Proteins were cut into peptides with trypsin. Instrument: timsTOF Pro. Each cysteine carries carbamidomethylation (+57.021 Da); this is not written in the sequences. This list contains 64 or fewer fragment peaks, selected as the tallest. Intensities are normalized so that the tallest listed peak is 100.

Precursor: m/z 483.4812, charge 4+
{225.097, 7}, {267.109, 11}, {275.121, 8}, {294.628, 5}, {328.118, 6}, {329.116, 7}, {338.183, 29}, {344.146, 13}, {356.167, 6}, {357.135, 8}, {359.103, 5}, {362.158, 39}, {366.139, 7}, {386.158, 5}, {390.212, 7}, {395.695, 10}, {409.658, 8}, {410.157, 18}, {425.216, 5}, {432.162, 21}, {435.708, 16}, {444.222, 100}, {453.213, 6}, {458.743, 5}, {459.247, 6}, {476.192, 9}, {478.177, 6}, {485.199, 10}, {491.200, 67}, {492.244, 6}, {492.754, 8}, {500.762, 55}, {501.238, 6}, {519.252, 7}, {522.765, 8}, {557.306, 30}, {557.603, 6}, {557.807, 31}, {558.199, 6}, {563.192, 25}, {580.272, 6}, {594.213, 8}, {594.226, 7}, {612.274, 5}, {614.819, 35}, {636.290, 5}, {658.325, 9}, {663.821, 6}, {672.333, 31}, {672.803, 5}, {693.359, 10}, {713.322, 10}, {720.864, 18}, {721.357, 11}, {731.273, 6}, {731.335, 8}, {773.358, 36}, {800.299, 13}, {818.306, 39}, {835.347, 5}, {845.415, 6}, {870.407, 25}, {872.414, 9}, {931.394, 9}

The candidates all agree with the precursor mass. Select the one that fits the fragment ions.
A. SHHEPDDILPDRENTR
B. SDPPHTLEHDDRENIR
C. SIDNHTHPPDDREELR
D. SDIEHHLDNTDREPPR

Best fit: A
Matches (b and y ions) = 17 for A, 0 for B, 1 for C and 1 for D.

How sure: secure, 99%
Labelled peaks:
| m/z | ion |
|---|---|
| 225.097 | b2 |
| 267.109 | int(HE) |
| 294.628 | b5²⁺ |
| 328.118 | int(PDD) |
| 338.183 | y5²⁺ |
| 344.146 | b3-H2O |
| 362.158 | b3 |
| 390.212 | y3 |
| 395.695 | y6²⁺ |
| 409.658 | b7²⁺ |
| 435.708 | y7-NH3²⁺ |
| 444.222 | y7²⁺ |
| 491.200 | b4 |
| 492.244 | y8-NH3²⁺ |
| 500.762 | y8²⁺ |
| 501.238 | y4-H2O |
| 519.252 | y4 |
| 557.306 | y9²⁺ |
| 557.807 | y9²⁺ M+1 |
| 612.274 | int(PDREN) |
| 614.819 | y10²⁺ |
| 658.325 | y5-NH3 |
| 663.821 | y11-NH3²⁺ |
| 672.333 | y11²⁺ |
| 713.322 | int(PDRENT) |
| 720.864 | y12²⁺ |
| 773.358 | y6-NH3 |
| 800.299 | b7-H2O |
| 818.306 | b7 |
| 870.407 | y7-NH3 |
| 931.394 | b8 |